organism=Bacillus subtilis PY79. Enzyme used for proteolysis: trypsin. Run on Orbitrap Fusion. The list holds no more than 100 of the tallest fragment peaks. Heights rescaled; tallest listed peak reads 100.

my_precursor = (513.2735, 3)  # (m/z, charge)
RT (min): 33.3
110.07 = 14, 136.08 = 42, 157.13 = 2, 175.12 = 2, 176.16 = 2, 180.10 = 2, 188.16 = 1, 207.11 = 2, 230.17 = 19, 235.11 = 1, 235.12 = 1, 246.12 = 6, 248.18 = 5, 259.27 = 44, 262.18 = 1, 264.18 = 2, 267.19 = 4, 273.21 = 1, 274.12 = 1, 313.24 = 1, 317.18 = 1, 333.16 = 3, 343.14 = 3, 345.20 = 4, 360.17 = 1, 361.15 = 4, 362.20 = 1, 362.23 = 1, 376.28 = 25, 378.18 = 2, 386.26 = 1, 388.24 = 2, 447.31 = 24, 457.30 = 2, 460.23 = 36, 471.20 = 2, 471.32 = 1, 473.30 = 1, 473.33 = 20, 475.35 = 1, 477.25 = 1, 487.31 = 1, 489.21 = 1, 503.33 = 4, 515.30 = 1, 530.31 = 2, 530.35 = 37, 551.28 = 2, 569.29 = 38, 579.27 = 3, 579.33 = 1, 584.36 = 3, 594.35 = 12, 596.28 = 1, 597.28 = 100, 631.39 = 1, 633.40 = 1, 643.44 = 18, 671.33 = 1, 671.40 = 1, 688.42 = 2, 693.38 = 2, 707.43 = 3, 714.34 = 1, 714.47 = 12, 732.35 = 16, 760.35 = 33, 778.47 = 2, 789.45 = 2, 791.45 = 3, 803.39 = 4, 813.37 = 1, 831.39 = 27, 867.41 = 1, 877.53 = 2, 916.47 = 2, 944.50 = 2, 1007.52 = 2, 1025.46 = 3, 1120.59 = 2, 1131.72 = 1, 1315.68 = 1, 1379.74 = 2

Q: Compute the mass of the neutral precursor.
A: Applying (m/z − 1.00728) × 3 yields 1536.799 Da.

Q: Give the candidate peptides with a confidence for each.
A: [+229.1629]-DDHYAIM[+15.9949]AK[+229.1629]
P(correct): 0.99
Also possible: none

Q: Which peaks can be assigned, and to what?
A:
imm H	110.07
imm Y	136.08
internal YA-28	207.11
tag ion	230.17
internal YA	235.11
b1	345.20
y1	376.28
y2	447.31
b2	460.23
y3-64	530.35
a3	569.29
b3-18	579.27
y3	594.35
b3	597.28
y4-64	643.44
y4	707.43
y5-64	714.47
a4	732.35
b4	760.35
y5	778.47
a5	803.39
b5-18	813.37
b5	831.39
y6-64	877.53

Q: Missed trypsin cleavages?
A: No site was missed.

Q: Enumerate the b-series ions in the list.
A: b1, b2, b3, b4 and b5.

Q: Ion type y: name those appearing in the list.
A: y1, y2, y3, y4 and y5.

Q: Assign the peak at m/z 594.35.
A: Assignment for m/z 594.35: y3, i.e. the last 3 residues (MAK), charge 1+.